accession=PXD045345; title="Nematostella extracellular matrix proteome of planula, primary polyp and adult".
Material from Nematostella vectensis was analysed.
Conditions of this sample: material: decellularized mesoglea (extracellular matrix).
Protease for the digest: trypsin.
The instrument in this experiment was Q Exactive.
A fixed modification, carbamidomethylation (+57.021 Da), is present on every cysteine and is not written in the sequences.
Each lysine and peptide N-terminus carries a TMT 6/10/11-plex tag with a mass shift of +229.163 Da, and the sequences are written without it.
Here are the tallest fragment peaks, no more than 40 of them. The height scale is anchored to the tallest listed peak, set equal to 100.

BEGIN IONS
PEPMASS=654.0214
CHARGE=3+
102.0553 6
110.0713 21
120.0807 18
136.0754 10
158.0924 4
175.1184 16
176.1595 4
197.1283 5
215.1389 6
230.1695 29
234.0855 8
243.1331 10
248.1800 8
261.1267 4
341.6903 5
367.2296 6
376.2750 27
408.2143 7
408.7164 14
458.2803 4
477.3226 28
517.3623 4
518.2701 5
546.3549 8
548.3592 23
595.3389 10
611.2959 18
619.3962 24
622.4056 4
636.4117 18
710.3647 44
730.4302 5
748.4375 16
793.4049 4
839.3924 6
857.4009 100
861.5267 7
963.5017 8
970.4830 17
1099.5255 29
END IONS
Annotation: {"imm E": 102.0553, "imm H": 110.0713, "LE-CO internal": 215.1389, "whole tag": 230.1695, "LE internal": 243.1331, "M[Oxidation]L internal": 261.1267, "b1": 367.2296, "y1": 376.2750, "y2": 477.3226, "y3": 548.3592, "b3": 611.2959, "y4": 619.3962, "b4": 710.3647, "y5-H2O": 730.4302, "y5": 748.4375, "b5-CH4SO": 793.4049, "b5-H2O": 839.3924, "b5": 857.4009, "y6": 861.5267, "b6": 970.4830, "b7": 1099.5255}
Suggested sequence: HDEVM[Oxidation]LELEAATK [0.99]
PTMs: oxidation on M5; Mass error: +1.8 ppm; Protein: FERM, RhoGEF and pleckstrin domain-containing protein 2 (NEMVEDRAFT_v1g216385, A7SRN5); Protein's organism: Nematostella vectensis; Precursor neutral mass: 1959.042 Da; Stretches of unproven order: D2-E3